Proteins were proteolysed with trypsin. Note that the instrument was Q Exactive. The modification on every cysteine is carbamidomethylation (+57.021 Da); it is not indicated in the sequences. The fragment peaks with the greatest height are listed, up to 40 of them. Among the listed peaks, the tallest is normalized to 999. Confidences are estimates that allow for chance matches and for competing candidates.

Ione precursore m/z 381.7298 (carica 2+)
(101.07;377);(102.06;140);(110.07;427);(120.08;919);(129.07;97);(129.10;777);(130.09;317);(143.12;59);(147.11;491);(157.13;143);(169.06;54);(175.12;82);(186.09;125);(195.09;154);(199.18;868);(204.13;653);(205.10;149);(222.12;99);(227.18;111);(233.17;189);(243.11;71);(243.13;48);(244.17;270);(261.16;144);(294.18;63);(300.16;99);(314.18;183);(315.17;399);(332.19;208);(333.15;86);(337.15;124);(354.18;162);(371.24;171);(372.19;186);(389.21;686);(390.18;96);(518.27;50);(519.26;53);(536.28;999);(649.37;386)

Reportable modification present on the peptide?
No modification to report.

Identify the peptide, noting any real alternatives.
1. ILFGQGK [99%]

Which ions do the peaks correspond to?
147.11 y1; 204.13 y2; 332.19 y3; 389.21 y4; 536.28 y5; 649.37 y6; 227.18 b2; 129.10 y1-H2O; 130.09 y1-NH3; 314.18 y3-H2O; 315.17 y3-NH3; 372.19 y4-NH3; 199.18 a2; 186.09 GQ internal; 205.10 FG internal; 233.17 LF-CO internal; 243.11 GQG internal; 261.16 LF internal; 333.15 FGQ internal; 390.18 FGQG internal; 101.07 imm(Q); 120.08 imm(F)

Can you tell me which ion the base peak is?
m/z 536.28: y5, the last 5 residues (FGQGK), charge 1+.